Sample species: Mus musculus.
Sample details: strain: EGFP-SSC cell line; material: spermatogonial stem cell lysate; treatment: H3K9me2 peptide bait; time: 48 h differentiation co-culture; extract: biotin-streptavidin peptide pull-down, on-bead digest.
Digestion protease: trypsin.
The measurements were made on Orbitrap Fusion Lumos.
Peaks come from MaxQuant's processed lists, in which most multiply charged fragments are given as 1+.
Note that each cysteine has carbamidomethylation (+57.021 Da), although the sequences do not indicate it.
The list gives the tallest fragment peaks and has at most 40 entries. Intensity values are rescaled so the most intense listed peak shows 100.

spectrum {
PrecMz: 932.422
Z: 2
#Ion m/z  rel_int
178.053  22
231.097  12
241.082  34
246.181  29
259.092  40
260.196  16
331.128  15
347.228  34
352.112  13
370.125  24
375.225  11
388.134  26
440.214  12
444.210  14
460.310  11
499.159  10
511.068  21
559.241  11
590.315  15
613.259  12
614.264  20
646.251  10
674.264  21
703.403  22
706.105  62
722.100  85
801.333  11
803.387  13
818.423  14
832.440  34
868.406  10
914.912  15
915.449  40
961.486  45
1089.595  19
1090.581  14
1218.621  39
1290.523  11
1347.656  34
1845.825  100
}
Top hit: EEEEEEKEEENLTVK
Confidence in the match: 0.99
Mods: none
Formula: C76H122N18O36
Precursor neutral mass: 1862.829 Da
Peptide ends: one end was not made by the enzyme
Residues whose order the peaks leave open: E10-N11, V14-K15
Matched peaks:
y2 +VK 246.18
y3 +T 347.23
y4 +L 460.31
y6 +EN 703.40
y7 +E 832.44
y8 +E 961.49
y9 +K 1089.60
y10 +E 1218.62
y11 +E 1347.66
y13 2+ +EE 803.39
b2 +EE 259.09
b3 +E 388.13
b2-H2O 241.08
b3-H2O 370.13
b4-H2O 499.16
b13-NH3 2+ 801.33
a2 231.10